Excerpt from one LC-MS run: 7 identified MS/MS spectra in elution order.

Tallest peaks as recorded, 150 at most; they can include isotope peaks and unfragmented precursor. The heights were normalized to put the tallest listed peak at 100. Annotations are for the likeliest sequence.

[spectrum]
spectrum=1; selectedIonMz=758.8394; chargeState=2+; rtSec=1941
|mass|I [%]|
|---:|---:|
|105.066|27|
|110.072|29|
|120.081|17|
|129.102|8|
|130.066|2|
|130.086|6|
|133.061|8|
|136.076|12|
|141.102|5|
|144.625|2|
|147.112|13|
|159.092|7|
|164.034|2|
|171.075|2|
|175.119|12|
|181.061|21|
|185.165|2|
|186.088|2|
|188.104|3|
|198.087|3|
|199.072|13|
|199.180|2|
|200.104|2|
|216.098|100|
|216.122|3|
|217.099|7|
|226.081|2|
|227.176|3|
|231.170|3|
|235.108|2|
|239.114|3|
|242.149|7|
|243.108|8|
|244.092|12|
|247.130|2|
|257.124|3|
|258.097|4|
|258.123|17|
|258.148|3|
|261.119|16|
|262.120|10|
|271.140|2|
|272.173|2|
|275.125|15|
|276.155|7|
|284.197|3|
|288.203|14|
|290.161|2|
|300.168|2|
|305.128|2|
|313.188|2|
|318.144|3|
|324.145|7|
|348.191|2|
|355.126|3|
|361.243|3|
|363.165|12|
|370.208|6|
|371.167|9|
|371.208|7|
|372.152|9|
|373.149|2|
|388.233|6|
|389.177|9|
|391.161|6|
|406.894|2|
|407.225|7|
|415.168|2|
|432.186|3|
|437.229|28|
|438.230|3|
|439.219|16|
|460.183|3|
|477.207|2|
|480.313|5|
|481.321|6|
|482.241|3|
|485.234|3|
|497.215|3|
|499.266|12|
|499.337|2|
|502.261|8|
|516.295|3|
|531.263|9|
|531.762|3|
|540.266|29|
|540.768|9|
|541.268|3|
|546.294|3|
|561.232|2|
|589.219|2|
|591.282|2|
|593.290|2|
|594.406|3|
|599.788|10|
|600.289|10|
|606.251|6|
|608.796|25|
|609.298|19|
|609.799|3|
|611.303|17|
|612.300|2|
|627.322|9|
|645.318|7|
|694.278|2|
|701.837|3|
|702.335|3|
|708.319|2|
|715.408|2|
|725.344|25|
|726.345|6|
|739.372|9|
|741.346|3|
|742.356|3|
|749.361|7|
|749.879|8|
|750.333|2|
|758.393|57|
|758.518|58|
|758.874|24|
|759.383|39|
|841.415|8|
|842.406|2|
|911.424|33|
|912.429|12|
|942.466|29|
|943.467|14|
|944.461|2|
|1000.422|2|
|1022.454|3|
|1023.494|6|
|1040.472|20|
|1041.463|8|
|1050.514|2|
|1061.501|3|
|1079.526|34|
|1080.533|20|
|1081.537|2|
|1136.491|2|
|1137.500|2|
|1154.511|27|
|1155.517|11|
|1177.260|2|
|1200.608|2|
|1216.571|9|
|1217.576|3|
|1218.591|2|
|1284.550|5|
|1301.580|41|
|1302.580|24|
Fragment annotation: 147.112: y1 +K; 276.155: y2 +E; 439.219: y3 +Y; 540.266: y4 +T; 611.303: y5 +A; 725.344: y6 +N; 911.424: y7 +W; 1040.472: y8 +E; 1154.511: y9 +N; 1301.580: y10 +F; 216.098: b2 +SQ; 363.165: b3 +F; 477.207: b4 +N; 606.251: b5 +E; 129.102: y1-H2O; 130.086: y1-NH3; 258.148: y2-H2O; 593.290: y5-H2O; 708.319: y6-NH3; 1022.454: y8-H2O; 1136.491: y9-H2O; 1284.550: y10-NH3; 198.087: b2-H2O; 199.072: b2-NH3; 460.183: b4-NH3; 589.219: b5-NH3; 188.104: a2; 186.088: internal NA; 226.081: internal NE-H2O; 244.092: internal NE; 262.120: internal FN; 373.149: internal FNE-H2O; 391.161: internal FNE; 120.081: imm(F); 136.076: imm(Y); 159.092: imm(W); 217.099: b2 13C; 541.268: y4 13C; 726.345: y6 13C; 912.429: y7 13C; 1137.500: y9-H2O 13C; 1155.517: y9 13C; 1302.580: y10 13C
Call: SQFNEWNATYEK
Assignment confidence: 99%

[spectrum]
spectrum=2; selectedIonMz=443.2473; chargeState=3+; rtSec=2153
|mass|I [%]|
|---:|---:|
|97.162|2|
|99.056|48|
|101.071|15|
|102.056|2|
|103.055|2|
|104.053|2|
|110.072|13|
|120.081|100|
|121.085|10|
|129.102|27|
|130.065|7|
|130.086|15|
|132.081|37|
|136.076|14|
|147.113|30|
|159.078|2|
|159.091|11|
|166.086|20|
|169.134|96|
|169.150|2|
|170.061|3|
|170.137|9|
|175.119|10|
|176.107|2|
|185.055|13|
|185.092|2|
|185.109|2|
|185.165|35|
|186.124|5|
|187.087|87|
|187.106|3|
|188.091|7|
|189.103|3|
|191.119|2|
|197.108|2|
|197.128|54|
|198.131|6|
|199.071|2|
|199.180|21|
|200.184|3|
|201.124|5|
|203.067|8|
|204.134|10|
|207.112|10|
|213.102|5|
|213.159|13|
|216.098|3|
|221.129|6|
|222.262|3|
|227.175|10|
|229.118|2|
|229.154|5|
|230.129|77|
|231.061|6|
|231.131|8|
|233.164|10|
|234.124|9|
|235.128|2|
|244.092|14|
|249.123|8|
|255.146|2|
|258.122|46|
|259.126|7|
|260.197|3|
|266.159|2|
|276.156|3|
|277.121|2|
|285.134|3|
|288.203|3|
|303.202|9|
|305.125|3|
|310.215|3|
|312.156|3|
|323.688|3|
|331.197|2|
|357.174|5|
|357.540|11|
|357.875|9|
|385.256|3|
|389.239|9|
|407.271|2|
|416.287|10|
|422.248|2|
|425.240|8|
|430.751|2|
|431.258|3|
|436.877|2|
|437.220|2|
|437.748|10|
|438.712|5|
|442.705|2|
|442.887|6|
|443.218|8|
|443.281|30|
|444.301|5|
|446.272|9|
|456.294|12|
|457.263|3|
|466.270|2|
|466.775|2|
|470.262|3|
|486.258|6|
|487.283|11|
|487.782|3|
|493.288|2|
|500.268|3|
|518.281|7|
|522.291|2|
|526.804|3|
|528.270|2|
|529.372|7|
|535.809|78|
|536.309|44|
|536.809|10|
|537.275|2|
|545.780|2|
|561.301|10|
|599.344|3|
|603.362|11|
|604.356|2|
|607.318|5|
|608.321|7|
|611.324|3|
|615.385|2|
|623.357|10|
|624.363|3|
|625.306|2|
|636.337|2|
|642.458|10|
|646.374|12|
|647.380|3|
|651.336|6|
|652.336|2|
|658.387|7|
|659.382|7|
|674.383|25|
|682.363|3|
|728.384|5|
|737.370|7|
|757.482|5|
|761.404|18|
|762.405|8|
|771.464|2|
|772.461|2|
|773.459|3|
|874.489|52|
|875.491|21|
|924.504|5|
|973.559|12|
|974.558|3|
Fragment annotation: 147.113: y1 +K; 276.156: y2 +E; 389.239: y3 +L; 518.281: y4 +E; 646.374: y5 +K; 323.688: y5++; 761.404: y6 +D; 874.489: y7 +I; 437.748: y7++; 973.559: y8 +V; 487.283: y8++; 535.809: y9++ +P; 357.540: y9+++; 258.122: b2 +AW; 682.363: b6; 129.102: y1-H2O; 130.086: y1-NH3; 500.268: y4-H2O; 526.804: y9-H2O++; 230.129: a2; 310.215: internal PVI; 425.240: internal PVID; 486.258: internal IDKE; 102.056: imm(E); 159.091: imm(W); 231.131: a2 13C; 259.126: b2 13C; 357.875: y9+++ 13C; 487.782: y8++ 13C; 536.309: y9++ 13C; 536.809: y9++ 13C2; 647.380: y5 13C; 762.405: y6 13C; 875.491: y7 13C; 974.558: y8 13C
Call: AWPVIDKELEK
Assignment confidence: 99%

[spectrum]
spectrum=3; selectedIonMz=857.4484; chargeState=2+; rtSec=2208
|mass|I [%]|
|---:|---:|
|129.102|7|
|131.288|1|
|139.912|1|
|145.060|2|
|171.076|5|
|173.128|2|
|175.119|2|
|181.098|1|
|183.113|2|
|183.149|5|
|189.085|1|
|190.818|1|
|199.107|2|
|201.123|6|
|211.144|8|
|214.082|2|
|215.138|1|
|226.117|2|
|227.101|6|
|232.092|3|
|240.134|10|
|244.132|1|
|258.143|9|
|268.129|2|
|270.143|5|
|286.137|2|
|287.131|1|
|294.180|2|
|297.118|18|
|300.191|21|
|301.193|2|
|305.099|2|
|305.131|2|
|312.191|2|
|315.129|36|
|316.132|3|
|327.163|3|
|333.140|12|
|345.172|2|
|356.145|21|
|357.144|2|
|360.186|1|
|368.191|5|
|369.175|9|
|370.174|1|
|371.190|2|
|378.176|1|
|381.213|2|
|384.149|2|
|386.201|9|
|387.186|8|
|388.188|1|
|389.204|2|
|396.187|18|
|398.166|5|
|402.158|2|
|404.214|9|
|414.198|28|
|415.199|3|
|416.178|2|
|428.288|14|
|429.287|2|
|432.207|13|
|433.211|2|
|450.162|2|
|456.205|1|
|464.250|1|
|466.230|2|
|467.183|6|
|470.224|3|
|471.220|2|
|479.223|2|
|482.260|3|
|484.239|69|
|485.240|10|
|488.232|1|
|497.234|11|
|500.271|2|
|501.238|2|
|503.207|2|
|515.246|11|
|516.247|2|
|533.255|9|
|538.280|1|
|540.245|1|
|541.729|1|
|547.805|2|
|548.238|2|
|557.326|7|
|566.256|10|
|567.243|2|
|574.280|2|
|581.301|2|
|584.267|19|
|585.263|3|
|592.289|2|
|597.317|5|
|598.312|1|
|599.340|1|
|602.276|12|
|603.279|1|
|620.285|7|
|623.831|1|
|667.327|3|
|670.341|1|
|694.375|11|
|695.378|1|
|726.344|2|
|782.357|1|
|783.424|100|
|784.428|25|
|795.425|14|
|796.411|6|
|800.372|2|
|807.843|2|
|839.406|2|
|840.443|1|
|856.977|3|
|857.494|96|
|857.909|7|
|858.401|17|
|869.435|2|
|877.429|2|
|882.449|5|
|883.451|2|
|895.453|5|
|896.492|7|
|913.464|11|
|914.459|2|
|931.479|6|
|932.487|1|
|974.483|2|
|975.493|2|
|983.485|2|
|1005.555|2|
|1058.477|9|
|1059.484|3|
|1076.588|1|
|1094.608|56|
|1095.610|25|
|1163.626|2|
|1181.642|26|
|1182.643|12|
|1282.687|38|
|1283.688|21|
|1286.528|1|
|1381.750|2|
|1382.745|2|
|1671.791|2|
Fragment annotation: 300.191: y3 +PLA; 428.288: y4 +K; 557.326: y5 +E; 783.424: y7 +PE; 896.492: y8 +I; 1094.608: y10 +PT; 547.805: y10++; 1181.642: y11 +S; 1282.687: y12 +T; 1381.750: y13 +V; 145.060: b2 +SG; 232.092: b3 +S; 333.140: b4 +T; 432.207: b5 +V; 533.255: b6 +T; 620.285: b7 +S; 931.479: b10 +PTI; 1076.588: y10-H2O; 1163.626: y11-H2O; 214.082: b3-H2O; 315.129: b4-H2O; 414.198: b5-H2O; 515.246: b6-H2O; 602.276: b7-H2O; 800.372: b9-H2O; 913.464: b10-H2O; 404.214: a5; 592.289: a7; 171.076: internal ST-H2O; 173.128: internal TV-CO; 181.098: internal PT-H2O; 183.113: internal TV-H2O; 183.149: internal IP-CO; 189.085: internal ST; 199.107: internal PT; 201.123: internal TV; 211.144: internal IP; 215.138: internal TI; 227.101: internal PE; 240.134: internal EK-H2O; 258.143: internal EK; 268.129: internal TSP-H2O; 286.137: internal TSP; 294.180: internal PTI-H2O; 312.191: internal PTI; 356.145: internal PEE; 369.175: internal EEK-H2O; 387.186: internal EEK; 389.204: internal STVT; 484.239: internal PEEK; 667.327: internal PTIPEE; 694.375: internal PEEKPL; 301.193: y3 13C; 316.132: b4-H2O 13C; 357.144: internal PEE 13C; 388.188: internal EEK 13C; 415.199: b5-H2O 13C; 429.287: y4 13C; 433.211: b5 13C; 485.240: internal PEEK 13C; 516.247: b6-H2O 13C; 603.279: b7-H2O 13C; 695.378: internal PEEKPL 13C; 784.428: y7 13C; 932.487: b10 13C; 1095.610: y10 13C; 1182.643: y11 13C; 1283.688: y12 13C; 1382.745: y13 13C
Call: SGSTVTSPTIPEEKPLA
Assignment confidence: 99%

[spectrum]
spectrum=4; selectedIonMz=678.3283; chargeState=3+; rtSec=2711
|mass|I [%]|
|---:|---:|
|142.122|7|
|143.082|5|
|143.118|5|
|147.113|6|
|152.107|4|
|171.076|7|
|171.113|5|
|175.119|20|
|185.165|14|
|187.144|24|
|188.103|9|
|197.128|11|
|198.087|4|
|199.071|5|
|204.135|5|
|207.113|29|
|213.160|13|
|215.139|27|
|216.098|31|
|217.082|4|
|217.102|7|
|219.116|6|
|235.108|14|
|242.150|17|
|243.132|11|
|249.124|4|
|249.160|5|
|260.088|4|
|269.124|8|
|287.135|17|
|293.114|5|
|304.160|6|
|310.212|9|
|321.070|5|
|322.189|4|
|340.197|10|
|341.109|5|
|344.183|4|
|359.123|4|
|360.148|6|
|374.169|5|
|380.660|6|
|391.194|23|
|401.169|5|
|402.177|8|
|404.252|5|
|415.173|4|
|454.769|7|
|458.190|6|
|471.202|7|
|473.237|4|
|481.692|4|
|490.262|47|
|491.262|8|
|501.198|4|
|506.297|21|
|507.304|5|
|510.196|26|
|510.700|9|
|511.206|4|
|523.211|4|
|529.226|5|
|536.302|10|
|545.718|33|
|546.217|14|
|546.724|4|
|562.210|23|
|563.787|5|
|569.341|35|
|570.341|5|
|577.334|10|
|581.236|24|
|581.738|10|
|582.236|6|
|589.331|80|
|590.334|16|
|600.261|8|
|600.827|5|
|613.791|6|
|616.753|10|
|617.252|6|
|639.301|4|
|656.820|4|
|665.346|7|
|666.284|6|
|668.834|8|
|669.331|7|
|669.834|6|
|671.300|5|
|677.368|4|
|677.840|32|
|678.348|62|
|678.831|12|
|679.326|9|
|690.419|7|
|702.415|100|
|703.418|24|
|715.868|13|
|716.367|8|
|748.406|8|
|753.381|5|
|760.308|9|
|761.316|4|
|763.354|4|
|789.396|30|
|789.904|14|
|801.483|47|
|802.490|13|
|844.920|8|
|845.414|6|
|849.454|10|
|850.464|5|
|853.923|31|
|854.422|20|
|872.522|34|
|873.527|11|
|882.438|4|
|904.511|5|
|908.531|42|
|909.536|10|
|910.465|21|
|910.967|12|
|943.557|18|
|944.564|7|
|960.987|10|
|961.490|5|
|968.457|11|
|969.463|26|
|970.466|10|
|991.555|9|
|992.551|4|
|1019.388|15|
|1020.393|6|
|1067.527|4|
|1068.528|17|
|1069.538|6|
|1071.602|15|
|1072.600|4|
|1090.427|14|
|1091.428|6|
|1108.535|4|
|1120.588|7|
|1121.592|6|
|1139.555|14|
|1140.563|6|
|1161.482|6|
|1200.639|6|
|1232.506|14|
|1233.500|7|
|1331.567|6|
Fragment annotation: 175.119: y1 +R; 304.160: y2 +E; 391.194: y3 +S; 490.262: y4 +V; 589.331: y5 +V; 702.415: y6 +I; 801.483: y7 +V; 872.522: y8 +A; 943.557: y9 +A; 1071.602: y11 +GA; 242.150: b2 +LQ; 402.177: b3 +C[Carbamidomethyl]; 562.210: b4 +C[Carbamidomethyl]; 760.308: b6 +PT; 1019.388: b9 +SDG; 1090.427: b10 +A; 1161.482: b11 +A; 1232.506: b12 +A; 1331.567: b13 +V; 287.135: y2-NH3; 374.169: y3-NH3; 473.237: y4-NH3; 260.088: internal SDG; 401.169: internal PTSD; 458.190: internal PTSDG; 529.226: internal PTSDGA; 491.262: y4 13C; 590.334: y5 13C; 703.418: y6 13C; 761.316: b6 13C; 802.490: y7 13C; 873.527: y8 13C; 944.564: y9 13C; 1020.393: b9 13C; 1072.600: y11 13C; 1091.428: b10 13C; 1233.500: b12 13C
Call: LQC[Carbamidomethyl]C[Carbamidomethyl]PTSDGAAAVIVVSER
Assignment confidence: 99%

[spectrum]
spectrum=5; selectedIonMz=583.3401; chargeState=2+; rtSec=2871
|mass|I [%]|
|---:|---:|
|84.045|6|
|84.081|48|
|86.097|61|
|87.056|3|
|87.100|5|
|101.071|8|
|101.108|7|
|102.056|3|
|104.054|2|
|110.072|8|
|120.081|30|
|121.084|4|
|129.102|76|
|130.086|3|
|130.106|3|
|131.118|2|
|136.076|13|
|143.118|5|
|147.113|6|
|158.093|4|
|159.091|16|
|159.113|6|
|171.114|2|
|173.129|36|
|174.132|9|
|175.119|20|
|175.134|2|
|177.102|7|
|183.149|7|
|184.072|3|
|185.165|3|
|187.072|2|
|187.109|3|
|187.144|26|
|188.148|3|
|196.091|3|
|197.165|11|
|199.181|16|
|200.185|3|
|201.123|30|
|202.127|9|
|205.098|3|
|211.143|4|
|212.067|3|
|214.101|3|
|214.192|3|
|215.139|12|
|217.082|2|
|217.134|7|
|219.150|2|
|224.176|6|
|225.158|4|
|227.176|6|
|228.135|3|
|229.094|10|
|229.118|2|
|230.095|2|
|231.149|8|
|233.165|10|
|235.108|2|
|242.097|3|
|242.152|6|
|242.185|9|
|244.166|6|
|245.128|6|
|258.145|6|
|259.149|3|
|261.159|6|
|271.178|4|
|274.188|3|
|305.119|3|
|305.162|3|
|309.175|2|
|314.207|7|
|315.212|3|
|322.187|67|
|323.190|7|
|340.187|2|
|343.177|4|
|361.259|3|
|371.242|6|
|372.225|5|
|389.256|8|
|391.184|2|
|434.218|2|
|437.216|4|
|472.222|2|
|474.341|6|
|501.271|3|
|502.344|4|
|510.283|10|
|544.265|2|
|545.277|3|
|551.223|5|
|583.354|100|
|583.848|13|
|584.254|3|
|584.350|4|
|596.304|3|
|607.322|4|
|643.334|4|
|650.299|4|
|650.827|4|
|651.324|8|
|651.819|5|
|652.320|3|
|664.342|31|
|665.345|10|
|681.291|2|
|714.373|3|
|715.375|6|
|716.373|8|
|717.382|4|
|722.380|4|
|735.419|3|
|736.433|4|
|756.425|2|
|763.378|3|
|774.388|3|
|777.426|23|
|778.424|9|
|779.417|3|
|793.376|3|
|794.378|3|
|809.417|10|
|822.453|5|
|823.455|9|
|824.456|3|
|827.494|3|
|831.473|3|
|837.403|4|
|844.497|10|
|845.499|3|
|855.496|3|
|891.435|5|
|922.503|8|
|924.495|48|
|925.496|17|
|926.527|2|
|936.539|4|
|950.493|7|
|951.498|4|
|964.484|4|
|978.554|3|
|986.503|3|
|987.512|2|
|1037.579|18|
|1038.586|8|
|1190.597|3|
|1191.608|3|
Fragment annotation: 175.119: y1 +R; 322.187: y2 +F; 437.216: y3 +D; 607.322: y5 +GL; 664.342: y6 +G; 777.426: y7 +I; 924.495: y8 +F; 1037.579: y9 +L; 242.185: b2 +KL; 389.256: b3 +F; 502.344: b4 +I; 844.497: b8; 158.093: y1-NH3; 305.162: y2-NH3; 510.283: y9-H2O++; 224.176: b2-H2O; 225.158: b2-NH3; 371.242: b3-H2O; 372.225: b3-NH3; 271.178: b5-H2O++; 101.108: a1; 214.192: a2; 361.259: a3; 474.341: a4; 228.135: internal IGG; 84.081: imm(K-NH3); 86.097: imm(L/I); 120.081: imm(F); 87.100: imm(L/I) 13C; 121.084: imm(F) 13C; 323.190: y2 13C; 665.345: y6 13C; 778.424: y7 13C; 845.499: b8 13C; 925.496: y8 13C; 1038.586: y9 13C
Call: KLFIGGLDFR
Assignment confidence: 99%

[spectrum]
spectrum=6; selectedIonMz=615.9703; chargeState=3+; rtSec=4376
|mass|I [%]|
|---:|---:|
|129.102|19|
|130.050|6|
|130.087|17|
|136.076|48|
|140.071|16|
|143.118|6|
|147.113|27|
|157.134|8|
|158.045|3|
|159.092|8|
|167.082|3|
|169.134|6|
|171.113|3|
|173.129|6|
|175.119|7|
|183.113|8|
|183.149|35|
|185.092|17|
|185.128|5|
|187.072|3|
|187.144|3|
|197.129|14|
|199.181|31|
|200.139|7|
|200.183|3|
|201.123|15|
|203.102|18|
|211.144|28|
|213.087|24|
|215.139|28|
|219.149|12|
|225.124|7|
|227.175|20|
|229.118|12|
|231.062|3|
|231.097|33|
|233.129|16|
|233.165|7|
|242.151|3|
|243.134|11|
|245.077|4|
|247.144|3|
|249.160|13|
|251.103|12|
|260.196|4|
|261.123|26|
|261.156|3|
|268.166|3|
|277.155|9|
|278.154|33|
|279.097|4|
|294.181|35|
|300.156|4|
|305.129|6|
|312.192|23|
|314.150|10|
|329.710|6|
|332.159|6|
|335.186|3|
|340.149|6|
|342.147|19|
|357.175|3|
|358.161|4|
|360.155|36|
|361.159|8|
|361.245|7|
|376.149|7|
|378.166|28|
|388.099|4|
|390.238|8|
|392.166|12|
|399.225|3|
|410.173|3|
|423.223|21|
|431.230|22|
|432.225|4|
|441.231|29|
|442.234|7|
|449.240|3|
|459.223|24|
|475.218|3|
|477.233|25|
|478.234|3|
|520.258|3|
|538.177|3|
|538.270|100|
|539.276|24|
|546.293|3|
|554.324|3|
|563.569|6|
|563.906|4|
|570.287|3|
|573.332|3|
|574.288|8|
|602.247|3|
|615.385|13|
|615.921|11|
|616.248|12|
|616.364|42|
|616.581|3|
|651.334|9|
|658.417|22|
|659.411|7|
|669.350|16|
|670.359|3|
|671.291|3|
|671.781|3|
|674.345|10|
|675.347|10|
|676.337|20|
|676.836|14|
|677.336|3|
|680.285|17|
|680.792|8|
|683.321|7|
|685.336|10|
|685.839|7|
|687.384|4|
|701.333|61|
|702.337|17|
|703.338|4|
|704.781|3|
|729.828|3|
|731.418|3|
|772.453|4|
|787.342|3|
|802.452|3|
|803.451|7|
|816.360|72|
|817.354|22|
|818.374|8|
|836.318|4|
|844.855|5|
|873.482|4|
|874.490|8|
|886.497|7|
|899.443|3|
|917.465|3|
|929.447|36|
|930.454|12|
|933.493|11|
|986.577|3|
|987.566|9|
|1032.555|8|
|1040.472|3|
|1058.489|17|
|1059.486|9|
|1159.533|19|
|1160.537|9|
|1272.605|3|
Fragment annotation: 147.113: y1 +K; 278.154: y2 +M; 538.270: y4 +PY; 701.333: y5 +Y; 816.360: y6 +D; 929.447: y7 +I; 1058.489: y8 +E; 1159.533: y9 +T; 685.336: y11++ +PL; 539.276: y13+++ +FV; 231.097: b2 +ET; 378.166: b3 +F; 477.233: b4 +V; 574.288: b5 +P; 917.465: b8 +LTE; 129.102: y1-H2O; 130.087: y1-NH3; 261.123: y2-NH3; 520.258: y4-H2O; 1040.472: y8-H2O; 676.337: y11-H2O++; 213.087: b2-H2O; 360.155: b3-H2O; 459.223: b4-H2O; 899.443: b8-H2O; 203.102: a2; 449.240: a4; 546.293: a5; 169.134: internal VP-CO; 183.149: internal PL-CO; 187.144: internal LT-CO; 197.129: internal VP; 201.123: internal ID-CO; 211.144: internal PL; 215.139: internal LT; 219.149: internal FV-CO; 225.124: internal EI-H2O; 229.118: internal ID; 243.134: internal EI; 247.144: internal FV; 251.103: internal DY-CO; 279.097: internal DY; 294.181: internal PLT-H2O; 312.192: internal PLT; 340.149: internal EID-H2O; 358.161: internal EID; 376.149: internal DYP; 392.166: internal PYM; 669.350: internal PLTEID; 136.076: imm(Y); 361.159: b3-H2O 13C; 478.234: b4 13C; 670.359: internal PLTEID 13C; 676.836: y11-H2O++ 13C; 677.336: y11-H2O++ 13C2; 685.839: y11++ 13C; 702.337: y5 13C; 703.338: y5 13C2; 930.454: y7 13C; 1059.486: y8 13C; 1160.537: y9 13C
Call: ETFVPLTEIDYPYMK
Assignment confidence: 99%
Another precursor seems to contribute: LIYILDEVNNPSITIK (3+, m/z 615.68): 227.175: b2; 260.196: y2; 361.245: y3; 390.238: b3; 658.417: y6; 772.453: y7; 886.497: y8

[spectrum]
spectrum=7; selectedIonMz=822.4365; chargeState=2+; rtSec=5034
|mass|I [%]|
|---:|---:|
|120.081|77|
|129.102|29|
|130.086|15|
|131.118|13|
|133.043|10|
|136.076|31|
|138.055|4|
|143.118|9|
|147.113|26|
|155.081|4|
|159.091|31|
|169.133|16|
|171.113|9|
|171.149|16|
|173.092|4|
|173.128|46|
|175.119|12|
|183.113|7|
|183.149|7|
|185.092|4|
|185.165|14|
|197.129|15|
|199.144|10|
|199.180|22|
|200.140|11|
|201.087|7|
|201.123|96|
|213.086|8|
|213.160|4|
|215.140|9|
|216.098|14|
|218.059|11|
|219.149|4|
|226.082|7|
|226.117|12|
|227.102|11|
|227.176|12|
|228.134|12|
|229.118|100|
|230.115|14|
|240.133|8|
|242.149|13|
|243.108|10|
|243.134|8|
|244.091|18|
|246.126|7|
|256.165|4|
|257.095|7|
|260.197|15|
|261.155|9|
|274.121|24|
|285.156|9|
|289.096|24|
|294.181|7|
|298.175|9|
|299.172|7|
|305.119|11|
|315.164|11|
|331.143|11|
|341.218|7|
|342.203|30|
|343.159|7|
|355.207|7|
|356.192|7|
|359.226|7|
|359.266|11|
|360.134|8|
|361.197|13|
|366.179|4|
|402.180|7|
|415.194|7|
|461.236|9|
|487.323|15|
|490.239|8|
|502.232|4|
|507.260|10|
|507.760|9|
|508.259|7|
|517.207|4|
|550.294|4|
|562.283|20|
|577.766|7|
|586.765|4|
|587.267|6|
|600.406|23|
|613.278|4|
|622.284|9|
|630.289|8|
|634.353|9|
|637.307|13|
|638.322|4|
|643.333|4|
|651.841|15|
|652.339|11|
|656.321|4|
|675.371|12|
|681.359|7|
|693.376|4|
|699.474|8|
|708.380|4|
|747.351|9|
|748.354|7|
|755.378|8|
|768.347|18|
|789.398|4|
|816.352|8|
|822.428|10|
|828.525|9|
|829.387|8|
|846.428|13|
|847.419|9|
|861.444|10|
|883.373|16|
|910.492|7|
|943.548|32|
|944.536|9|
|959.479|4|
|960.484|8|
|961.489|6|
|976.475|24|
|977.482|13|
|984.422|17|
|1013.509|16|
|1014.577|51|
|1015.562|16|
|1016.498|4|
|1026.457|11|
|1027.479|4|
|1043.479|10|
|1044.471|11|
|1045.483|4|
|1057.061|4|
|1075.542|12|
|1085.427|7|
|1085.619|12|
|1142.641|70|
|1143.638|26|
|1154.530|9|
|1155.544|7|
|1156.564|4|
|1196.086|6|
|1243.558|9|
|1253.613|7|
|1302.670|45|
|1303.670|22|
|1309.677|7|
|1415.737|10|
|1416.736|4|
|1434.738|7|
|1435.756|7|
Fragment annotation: 147.113: y1 +K; 260.197: y2 +L; 359.266: y3 +V; 487.323: y4 +Q; 600.406: y5 +L; 699.474: y6 +V; 828.525: y7 +E; 943.548: y8 +D; 1014.577: y9 +A; 1085.619: y10 +A; 1142.641: y11 +G; 1302.670: y12 +C[Carbamidomethyl]; 651.841: y12++; 1415.737: y13 +L; 708.380: y13++; 229.118: b2 +DI; 342.203: b3 +L; 502.232: b4 +C[Carbamidomethyl]; 630.289: b6 +GA; 816.352: b8 +AD; 1044.471: b10 +EV; 129.102: y1-H2O; 130.086: y1-NH3; 643.333: y12-NH3++; 1026.457: b10-H2O; 201.123: a2; 289.096: internal C[Carbamidomethyl]GA; 331.143: internal LC[Carbamidomethyl]G; 341.218: internal VLQ; 360.134: internal C[Carbamidomethyl]GAA; 402.180: internal LC[Carbamidomethyl]GA; 133.043: imm(C(cam)); 652.339: y12++ 13C; 1045.483: b10 13C; 1143.638: y11 13C; 1303.670: y12 13C; 1416.736: y13 13C
Call: DILC[Carbamidomethyl]GAADEVLQVLK
Assignment confidence: 99%

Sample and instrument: Sampled organism(s): Psylliodes chrysocephalus. The proteins had been digested by trypsin. Mass spectrometer: Q Exactive. Fragmentation method: HCD.